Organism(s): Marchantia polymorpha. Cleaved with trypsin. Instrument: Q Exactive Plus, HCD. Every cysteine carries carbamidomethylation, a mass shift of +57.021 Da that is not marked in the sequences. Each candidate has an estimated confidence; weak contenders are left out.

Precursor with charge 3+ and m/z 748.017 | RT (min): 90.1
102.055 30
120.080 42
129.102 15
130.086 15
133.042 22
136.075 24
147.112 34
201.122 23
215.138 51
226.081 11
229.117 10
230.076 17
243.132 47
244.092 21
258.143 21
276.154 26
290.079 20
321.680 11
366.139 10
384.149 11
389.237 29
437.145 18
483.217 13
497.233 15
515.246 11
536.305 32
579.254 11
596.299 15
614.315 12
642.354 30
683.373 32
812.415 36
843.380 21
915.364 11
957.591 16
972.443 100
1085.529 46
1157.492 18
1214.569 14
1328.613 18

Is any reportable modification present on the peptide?
The answer is no.

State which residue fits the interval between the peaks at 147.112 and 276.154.
That is a gap of 129.042, so it matches glutamate (E) (residue mass 129.043).

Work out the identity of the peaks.
102.055 (immonium E); 120.080 (immonium F); 129.102 (y1-H2O); 130.086 (y1-NH3); 133.042 (immonium C(cam)); 147.112 (y1); 201.122 (internal TV); 215.138 (a2); 226.081 (internal NE-H2O); 230.076 (internal ND); 243.132 (b2); 244.092 (internal NE); 258.143 (y2-H2O); 276.154 (y2); 290.079 (internal CE); 389.237 (y3); 437.145 (internal CEF); 497.233 (b6-H2O); 515.246 (b6); 536.305 (y4); 596.299 (b7-H2O); 614.315 (b7); 683.373 (y5); 812.415 (y6); 843.380 (b9); 972.443 (y7); 1085.529 (y8); 1157.492 (b12); 1214.569 (y9); 1328.613 (y10)

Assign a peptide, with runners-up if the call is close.
1. IEGGGTVNDANELCEFFLEK (near certain, 99%)

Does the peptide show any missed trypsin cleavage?
There are none.

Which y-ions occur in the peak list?
y1, y2, y3, y4, y5, y6, y7, y8, y9 and y10.

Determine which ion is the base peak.
The peak at m/z 972.443 comes from y7, that is, the last 7 residues (CEFFLEK), charge 1+.